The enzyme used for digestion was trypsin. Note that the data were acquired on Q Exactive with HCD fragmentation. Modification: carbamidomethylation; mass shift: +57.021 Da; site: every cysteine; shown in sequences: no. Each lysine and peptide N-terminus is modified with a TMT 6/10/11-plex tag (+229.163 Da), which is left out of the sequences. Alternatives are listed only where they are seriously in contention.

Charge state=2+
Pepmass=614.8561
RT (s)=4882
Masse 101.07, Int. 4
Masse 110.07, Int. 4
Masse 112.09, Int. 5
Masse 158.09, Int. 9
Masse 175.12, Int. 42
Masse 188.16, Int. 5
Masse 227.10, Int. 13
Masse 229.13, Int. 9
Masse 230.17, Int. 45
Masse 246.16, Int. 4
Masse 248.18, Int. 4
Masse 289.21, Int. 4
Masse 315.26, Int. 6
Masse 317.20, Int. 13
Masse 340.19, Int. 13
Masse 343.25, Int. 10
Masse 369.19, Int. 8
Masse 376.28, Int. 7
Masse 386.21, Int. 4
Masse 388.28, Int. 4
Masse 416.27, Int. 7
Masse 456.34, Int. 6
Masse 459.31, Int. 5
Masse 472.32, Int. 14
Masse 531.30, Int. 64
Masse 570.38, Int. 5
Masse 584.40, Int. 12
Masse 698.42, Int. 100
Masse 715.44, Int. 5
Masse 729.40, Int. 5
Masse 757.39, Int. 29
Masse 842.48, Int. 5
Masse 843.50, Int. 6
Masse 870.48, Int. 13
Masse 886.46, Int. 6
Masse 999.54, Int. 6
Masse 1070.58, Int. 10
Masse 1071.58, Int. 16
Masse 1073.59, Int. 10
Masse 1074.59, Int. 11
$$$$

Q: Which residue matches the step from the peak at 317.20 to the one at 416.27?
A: The two peaks differ by 99.07; this matches valine (V), residue mass 99.07.

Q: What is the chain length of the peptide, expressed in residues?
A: Length: 9 residues.

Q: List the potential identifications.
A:
- SVDPEIIAR 99%

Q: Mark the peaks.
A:
112.09 R-NH3 immonium
158.09 y1-NH3
175.12 y1
227.10 int. PE
229.13 y2-NH3
230.17 whole tag
246.16 y2
289.21 a1
317.20 b1
340.19 int. PEI
388.28 a2
416.27 b2
472.32 y4
531.30 b3
698.42 y6
729.40 a5
757.39 b5
842.48 a6
870.48 b6

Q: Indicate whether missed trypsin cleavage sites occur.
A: None were missed.

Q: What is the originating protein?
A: ATP-dependent zinc metalloprotease YME1L1 (Yme1l1, O88967), residues 470 to 478.

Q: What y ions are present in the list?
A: y1, y2, y4 and y6.